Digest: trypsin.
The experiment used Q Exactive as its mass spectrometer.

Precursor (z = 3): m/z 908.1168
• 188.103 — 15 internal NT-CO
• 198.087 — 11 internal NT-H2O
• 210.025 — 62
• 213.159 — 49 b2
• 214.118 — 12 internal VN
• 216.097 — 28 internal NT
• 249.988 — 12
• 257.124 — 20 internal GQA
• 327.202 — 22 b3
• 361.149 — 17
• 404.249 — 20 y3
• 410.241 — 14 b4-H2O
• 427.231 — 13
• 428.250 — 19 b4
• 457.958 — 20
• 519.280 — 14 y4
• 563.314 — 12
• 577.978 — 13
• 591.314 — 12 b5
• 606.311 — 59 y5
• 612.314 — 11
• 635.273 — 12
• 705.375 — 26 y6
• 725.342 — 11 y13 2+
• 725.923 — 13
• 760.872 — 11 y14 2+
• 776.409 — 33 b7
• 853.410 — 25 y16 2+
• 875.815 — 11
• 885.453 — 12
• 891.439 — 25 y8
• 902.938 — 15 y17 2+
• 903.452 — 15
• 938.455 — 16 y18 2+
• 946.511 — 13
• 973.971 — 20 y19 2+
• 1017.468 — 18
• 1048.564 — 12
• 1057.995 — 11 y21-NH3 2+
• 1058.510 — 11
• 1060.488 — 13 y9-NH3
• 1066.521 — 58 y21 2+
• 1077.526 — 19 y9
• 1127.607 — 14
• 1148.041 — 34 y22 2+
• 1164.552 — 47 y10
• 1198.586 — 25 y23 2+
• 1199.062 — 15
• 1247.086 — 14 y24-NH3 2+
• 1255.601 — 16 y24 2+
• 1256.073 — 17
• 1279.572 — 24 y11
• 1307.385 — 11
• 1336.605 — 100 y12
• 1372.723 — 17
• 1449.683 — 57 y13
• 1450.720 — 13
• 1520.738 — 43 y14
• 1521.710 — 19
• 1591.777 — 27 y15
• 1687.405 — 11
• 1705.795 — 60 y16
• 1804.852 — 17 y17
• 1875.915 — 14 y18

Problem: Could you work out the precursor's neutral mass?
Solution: 2721.329 Da, which is the difference m/z − 1.00728 multiplied by 3.

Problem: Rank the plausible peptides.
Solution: LVNTYGQAAVNAALGDSWDAVSDKEK
Match probability: 99%

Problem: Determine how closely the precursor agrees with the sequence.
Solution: The m/z should be 908.1155 in theory, so the error is +1.5 ppm.

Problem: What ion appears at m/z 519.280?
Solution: The peak at m/z 519.280 is the ion y4, which here means the last 4 residues (DKEK), charge 1+.

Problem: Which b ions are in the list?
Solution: b2, b3, b4, b5 and b7.